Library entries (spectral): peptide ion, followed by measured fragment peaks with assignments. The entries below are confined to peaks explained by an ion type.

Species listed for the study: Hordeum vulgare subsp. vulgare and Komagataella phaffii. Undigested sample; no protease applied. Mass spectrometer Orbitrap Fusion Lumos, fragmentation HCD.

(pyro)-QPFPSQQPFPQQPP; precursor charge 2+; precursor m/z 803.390
1393.655,1 "b12"
1040.488,2 "b9"
893.417,3 "b8"
810.415,2 "y7"
796.363,16 "b7"
779.337,4 "b7-NH3"
778.355,2 "b7-H2O"
685.331,9 "int PFPSQQ"
668.307,9 "b6"
650.295,6 "b6-H2O"
598.300,15 "int PFPQQ"
566.296,5 "y5"
557.273,4 "int PFPSQ"
549.266,3 "y5-NH3"
540.247,5 "b5"
522.238,3 "b5-H2O"
512.250,2 "a5"
501.247,3 "int QQPF"
470.241,4 "int QPFP"
460.220,3 "int FPSQ"
453.215,4 "b4"
441.211,16 "int PSQQ"
425.219,3 "a4"
373.188,4 "int QPF"
356.161,1 "b3"
354.178,29 "int QQP"
332.161,1 "int FPS"
328.167,2 "a3"
324.157,1 "y3-NH3"
323.173,4 "y3-H2O"
313.152,9 "int PSQ"
295.141,4 "int PSQ-H2O"
257.125,3 "int QQ"
245.129,2 "int PF"
226.119,13 "int QP"
217.134,2 "int PF-CO"
213.124,100 "y2"
209.093,3 "b2"
185.092,2 "int PS"
167.082,1 "int PS-H2O"
157.097,2 "int PS-CO"
120.081,7 "F immonium"
116.071,11 "y1"
101.071,1 "Q immonium"
ID confidence: almost certain, 99%